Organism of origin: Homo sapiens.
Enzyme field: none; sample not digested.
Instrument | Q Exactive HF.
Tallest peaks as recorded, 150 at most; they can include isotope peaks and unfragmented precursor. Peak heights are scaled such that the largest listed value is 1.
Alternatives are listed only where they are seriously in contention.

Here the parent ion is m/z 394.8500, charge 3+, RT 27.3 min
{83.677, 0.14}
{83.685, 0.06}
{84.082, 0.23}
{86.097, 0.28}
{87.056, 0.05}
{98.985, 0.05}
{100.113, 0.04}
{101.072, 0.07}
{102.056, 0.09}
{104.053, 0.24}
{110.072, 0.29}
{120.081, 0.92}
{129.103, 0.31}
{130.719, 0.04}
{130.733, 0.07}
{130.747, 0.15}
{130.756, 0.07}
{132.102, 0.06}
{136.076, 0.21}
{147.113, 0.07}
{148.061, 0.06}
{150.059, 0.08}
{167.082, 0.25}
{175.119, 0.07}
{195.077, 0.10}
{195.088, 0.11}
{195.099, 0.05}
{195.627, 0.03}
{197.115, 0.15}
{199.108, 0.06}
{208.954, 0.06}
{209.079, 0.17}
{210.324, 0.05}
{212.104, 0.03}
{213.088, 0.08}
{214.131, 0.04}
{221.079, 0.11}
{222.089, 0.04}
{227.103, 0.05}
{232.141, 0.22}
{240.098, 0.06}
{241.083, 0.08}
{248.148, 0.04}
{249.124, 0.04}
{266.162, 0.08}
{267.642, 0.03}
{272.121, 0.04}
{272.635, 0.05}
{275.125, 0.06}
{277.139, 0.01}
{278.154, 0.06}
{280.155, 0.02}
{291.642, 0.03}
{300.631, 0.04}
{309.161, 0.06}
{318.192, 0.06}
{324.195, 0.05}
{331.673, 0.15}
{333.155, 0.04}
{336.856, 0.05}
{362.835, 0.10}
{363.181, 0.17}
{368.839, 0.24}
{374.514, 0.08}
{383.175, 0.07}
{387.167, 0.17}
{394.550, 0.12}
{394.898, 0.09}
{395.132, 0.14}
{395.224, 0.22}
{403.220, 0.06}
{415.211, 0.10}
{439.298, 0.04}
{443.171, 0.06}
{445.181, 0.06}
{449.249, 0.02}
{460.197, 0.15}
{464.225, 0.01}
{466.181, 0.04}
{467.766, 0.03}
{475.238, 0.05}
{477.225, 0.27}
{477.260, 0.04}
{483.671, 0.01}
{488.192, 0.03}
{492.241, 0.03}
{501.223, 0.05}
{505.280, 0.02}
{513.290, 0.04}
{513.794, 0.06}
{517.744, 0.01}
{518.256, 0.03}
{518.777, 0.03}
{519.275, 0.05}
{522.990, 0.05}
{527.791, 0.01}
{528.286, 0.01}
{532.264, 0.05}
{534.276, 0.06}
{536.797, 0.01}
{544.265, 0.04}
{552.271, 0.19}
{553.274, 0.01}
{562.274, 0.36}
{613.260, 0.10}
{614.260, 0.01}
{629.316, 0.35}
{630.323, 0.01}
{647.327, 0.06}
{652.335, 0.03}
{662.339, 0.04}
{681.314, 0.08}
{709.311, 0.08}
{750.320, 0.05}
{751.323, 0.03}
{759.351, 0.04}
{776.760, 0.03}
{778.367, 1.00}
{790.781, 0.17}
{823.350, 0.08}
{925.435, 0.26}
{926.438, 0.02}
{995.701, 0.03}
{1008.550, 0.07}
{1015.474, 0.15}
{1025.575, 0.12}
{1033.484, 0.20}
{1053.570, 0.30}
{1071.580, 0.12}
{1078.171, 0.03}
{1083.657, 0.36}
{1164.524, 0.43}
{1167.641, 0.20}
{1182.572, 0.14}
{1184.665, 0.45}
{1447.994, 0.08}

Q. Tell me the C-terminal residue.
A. Methionine, written M.

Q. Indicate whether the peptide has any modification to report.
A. None to report.

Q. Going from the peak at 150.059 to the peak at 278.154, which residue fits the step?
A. It works out to 128.095, which fits lysine (K) (residue mass 128.095).

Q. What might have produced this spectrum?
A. QEFPEHHKM
Probability: 99%

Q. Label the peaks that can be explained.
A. Imm-K-NH3 84.08 | a1 101.07 | Imm-E 102.06 | Imm-M 104.05 | Imm-H 110.07 | Imm-F 120.08 | y1 150.06 | b2-H2O 240.10 | b2-NH3 241.08 | y2 278.15 | b3-H2O 387.17 | internal HHK 403.22 | y3 415.21 | internal PEHH 501.22 | internal EHHK 532.26 | y4 552.27 | y4 isotope 553.27 | b5-H2O 613.26 | b5-H2O isotope 614.26 | internal PEHHK 629.32 | internal PEHHK isotope 630.32 | y5 681.31 | b6-H2O 750.32 | b6-H2O isotope 751.32 | y6 778.37 | y7 925.44 | y7 isotope 926.44 | b8-H2O 1015.47 | b8 1033.48
Probably mixed in: GRFGSGM[+15.9949]NMGR, 3+, precursor 395.85. Ions: y1 175.12 | b2 214.13 | y2 232.14 | y3 363.18 | y4 477.23 | b6 562.27 | b7 709.31 | b8 823.35